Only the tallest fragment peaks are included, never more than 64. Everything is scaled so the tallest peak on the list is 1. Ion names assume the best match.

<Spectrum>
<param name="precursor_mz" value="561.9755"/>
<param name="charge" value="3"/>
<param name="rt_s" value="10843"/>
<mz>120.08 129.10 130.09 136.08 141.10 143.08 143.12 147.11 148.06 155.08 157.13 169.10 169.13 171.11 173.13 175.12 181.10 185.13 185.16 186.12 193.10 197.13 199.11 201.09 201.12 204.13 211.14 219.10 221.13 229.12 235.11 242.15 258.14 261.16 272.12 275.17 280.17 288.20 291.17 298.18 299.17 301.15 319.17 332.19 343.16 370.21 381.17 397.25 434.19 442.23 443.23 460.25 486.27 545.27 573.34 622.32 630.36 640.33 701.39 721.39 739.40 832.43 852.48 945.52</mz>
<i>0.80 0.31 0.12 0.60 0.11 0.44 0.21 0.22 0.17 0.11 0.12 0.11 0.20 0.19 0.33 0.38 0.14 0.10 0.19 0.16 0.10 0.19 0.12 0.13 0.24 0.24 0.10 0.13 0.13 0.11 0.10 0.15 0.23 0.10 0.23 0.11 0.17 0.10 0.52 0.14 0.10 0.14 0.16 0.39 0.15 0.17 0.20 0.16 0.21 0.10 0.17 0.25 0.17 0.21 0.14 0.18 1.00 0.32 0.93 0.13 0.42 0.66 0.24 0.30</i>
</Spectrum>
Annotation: 147.11 [y1], 204.13 [y2], 275.17 [y3], 332.19 [y4], 460.25 [y5], 573.34 [y6], 630.36 [y7], 701.39 [y8], 832.43 [y9], 945.52 [y10], 143.08 [b2], 272.12 [b3], 343.16 [b4], 640.33 [b7], 739.40 [b8], 852.48 [b9], 129.10 [y1-H2O], 130.09 [y1-NH3], 186.12 [y2-H2O], 258.14 [y3-NH3], 443.23 [y5-NH3], 622.32 [b7-H2O], 721.39 [b8-H2O], 141.10 [internal AP-CO], 143.12 [internal GL-CO], 169.10 [internal AP], 171.11 [internal GL], 173.13 [internal TV-CO], 181.10 [internal PT-H2O], 199.11 [internal PT], 201.09 [internal AE], 201.12 [internal TV], 242.15 [internal LQ], 280.17 [internal PTV-H2O], 298.18 [internal PTV], 299.17 [internal GLQ], 370.21 [internal AGLQ], 397.25 [internal PTVV]
Likeliest peptide: AAEAPTVVLMAGLQGAGK (confident)
Formula: C73H126N20O23S | Calculated monoisotopic mass: 1682.9025 Da | Error: +1.3 ppm | Explained intensity: 64% | Bonds covered: 14 of 17 | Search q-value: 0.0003 | Neutral mass: 1682.905 Da | Order not fixed by the main ion series: P5-V7

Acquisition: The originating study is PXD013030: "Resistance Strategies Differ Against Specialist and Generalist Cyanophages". Sample conditions: organism: Synechococcus; treatment: cyanophage infection. Cleavage enzyme: trypsin. MS/MS on Q Exactive, fragmentation by HCD.